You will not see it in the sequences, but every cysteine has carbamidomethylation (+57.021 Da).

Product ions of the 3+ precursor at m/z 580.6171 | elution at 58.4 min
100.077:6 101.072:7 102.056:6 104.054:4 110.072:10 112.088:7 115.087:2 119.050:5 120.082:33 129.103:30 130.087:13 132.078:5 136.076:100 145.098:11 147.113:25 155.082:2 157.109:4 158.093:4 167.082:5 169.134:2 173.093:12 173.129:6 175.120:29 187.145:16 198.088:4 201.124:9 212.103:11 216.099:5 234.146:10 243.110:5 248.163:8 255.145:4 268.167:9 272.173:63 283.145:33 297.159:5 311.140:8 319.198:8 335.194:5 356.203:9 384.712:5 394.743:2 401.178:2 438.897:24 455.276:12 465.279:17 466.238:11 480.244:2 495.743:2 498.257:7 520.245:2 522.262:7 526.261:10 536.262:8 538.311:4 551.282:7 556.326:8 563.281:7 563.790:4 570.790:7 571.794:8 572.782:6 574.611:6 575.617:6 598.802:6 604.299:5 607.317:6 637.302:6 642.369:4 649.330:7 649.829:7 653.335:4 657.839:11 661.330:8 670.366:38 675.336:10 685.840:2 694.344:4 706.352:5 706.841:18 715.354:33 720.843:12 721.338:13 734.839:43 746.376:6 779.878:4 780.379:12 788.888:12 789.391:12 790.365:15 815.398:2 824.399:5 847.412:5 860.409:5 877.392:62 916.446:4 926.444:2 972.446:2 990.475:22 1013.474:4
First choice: YFDTAMSRPGRGEPR
Conf.: secure
Alternatives: none close
Modifications: none
Calculated mass: 1738.8209 Da
Precursor error: +4.9 ppm
Explained intensity: 49%
Cleavages seen: 8 of 14
Peak assignments: 175.120 y1, 272.173 y2, 384.712 y7++, 571.794 y10++, 607.317 y11++, 657.839 y12++, 438.897 y12+++, 715.354 y13++, 788.888 y14++, 526.261 y14+++, 311.140 b2, 734.839 b13++, 157.109 y1-H2O, 158.093 y1-NH3, 255.145 y2-NH3, 563.281 y10-NH3++, 598.802 y11-NH3++, 649.330 y12-NH3++, 706.352 y13-H2O++, 706.841 y13-NH3++, 779.878 y14-H2O++, 780.379 y14-NH3++, 283.145 a2, 574.611 precursor-H2O+++, 145.098 internal TA-CO, 155.082 internal PG, 173.093 internal TA, 102.056 imm(E), 104.054 imm(M), 112.088 imm(R-NH3), 120.082 imm(F), 136.076 imm(Y), 649.829 y12-NH3++ isotope, 789.391 y14++ isotope

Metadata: Source organism: Homo sapiens. Recorded for this sample: material: cell line; clinical group: cervical cancer; strain: ME180C13. The fragments were produced by HCD.